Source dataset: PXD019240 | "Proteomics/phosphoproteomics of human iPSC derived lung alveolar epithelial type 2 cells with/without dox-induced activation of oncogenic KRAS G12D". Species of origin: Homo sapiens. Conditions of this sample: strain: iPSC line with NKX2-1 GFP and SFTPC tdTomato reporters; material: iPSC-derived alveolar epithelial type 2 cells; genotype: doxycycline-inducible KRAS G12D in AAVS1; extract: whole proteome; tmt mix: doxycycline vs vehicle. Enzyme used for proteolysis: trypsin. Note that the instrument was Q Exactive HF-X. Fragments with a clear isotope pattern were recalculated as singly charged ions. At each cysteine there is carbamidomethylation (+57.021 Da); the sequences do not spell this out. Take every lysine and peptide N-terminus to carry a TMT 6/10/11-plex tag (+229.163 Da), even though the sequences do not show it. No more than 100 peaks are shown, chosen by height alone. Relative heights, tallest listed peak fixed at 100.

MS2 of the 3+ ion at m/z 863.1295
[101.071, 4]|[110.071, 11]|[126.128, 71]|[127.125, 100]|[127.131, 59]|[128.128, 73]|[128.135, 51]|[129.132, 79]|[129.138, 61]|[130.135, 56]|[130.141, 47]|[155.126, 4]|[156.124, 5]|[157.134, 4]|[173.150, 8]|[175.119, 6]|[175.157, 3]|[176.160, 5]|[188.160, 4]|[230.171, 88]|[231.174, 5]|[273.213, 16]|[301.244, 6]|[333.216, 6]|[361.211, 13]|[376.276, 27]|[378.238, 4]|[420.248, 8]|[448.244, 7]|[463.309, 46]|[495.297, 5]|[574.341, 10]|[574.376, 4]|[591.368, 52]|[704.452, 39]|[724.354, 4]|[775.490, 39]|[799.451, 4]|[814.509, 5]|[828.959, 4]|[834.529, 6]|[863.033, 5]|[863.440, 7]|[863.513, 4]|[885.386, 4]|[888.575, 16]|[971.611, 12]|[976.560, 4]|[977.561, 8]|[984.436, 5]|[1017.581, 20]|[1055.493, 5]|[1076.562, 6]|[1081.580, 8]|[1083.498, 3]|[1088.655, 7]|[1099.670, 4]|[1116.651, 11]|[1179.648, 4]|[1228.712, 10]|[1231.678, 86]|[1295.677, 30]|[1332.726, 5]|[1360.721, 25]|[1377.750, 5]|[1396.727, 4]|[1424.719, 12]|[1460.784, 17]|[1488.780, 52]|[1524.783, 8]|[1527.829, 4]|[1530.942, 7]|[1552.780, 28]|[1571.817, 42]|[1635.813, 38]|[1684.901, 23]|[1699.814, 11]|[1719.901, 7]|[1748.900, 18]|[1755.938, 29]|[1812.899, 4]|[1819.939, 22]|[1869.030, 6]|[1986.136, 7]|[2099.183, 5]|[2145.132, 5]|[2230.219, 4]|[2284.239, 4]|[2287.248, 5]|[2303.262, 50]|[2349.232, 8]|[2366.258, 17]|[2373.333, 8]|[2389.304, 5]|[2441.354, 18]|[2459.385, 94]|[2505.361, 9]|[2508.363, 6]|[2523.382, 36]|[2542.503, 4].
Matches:
  MSM(ox)KEVDEQM(ox)LAIQSK (0.99)
Mods: oxidation on M3 and oxidation on M10
Chemical formula: C101[13C]12H194N23[15N]3O35S3
Share of listed intensity explained: 70%
Bonds covered: 12 of 15
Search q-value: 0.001
Neutral mass: 2586.367 Da
Stretches of unproven order: M3-E5, V6-D7
Peaks accounted for: [(101.071, "immonium Q"), (126.128, "reporter ion"), (127.125, "reporter ion"), (127.131, "reporter ion"), (128.128, "reporter ion"), (128.135, "reporter ion"), (129.132, "reporter ion"), (129.138, "reporter ion"), (130.135, "reporter ion"), (130.141, "reporter ion"), (230.171, "cleaved tag"), (231.174, "cleaved tag isotope"), (333.216, "a1"), (361.211, "b1"), (376.276, "y1"), (420.248, "a2"), (448.244, "b2"), (463.309, "y2"), (574.341, "y3-NH3"), (591.368, "y3"), (704.452, "y4"), (775.490, "y5"), (888.575, "y6"), (971.611, "y7-CH4SO"), (1017.581, "b5-CH4SO"), (1081.580, "b5"), (1099.670, "y8-CH4SO"), (1116.651, "b6-CH4SO"), (1228.712, "y9-CH4SO"), (1231.678, "b7-CH4SO"), (1295.677, "b7"), (1360.721, "b8-CH4SO"), (1396.727, "a8"), (1424.719, "b8"), (1488.780, "b9-CH4SO"), (1524.783, "a9"), (1552.780, "b9"), (1635.813, "b10-CH4SO"), (1699.814, "b10"), (1748.900, "b11-CH4SO"), (1812.899, "b11"), (1819.939, "b12-CH4SO")]